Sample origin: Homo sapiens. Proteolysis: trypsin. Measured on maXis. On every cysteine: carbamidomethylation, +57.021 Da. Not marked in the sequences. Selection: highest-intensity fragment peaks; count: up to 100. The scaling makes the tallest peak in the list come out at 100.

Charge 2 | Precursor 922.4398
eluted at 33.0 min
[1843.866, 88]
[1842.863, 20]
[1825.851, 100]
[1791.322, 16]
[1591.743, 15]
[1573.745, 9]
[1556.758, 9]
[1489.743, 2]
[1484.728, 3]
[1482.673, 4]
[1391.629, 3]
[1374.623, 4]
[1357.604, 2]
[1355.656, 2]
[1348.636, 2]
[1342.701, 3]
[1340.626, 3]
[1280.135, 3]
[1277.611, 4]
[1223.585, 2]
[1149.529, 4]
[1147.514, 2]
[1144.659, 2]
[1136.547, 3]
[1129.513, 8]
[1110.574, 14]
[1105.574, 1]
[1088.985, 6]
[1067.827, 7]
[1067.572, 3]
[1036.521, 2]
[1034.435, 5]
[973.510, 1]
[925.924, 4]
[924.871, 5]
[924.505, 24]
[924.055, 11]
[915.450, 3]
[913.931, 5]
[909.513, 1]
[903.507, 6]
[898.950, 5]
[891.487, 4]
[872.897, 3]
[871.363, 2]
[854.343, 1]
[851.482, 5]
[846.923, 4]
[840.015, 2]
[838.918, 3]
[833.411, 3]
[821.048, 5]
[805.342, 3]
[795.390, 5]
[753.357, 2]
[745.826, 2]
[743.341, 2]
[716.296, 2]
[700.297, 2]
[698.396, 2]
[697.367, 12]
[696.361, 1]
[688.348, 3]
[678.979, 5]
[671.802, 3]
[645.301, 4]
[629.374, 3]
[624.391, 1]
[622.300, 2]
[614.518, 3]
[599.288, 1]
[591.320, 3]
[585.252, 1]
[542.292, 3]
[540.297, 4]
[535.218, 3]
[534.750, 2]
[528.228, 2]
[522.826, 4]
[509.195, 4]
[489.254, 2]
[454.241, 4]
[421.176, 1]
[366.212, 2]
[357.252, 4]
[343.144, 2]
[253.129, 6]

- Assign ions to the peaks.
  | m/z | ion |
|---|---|
| 253.129 | y2 |
| 366.212 | y3 |
| 509.195 | b8-NH3++ |
| 697.367 | y6 |
| 716.296 | b6-H2O |
| 854.343 | b7-NH3 |
| 871.363 | b7 |
| 913.931 | precursor-NH3++ |
| 973.510 | y8 |
| 1034.435 | b8 |
| 1110.574 | y9 |
| 1129.513 | b9-H2O |
| 1147.514 | b9 |
| 1374.623 | b11-NH3 |
| 1391.629 | b11 |
| 1573.745 | b13-H2O |
| 1591.743 | b13 |
| 1843.866 | precursor |

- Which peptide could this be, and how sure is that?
  EPQDTYHYLPFSLPH
ID confidence: 99%
Runners-up: -

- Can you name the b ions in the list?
  b7, b8, b9, b11 and b13.

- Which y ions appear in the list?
  y2, y3, y6, y8 and y9.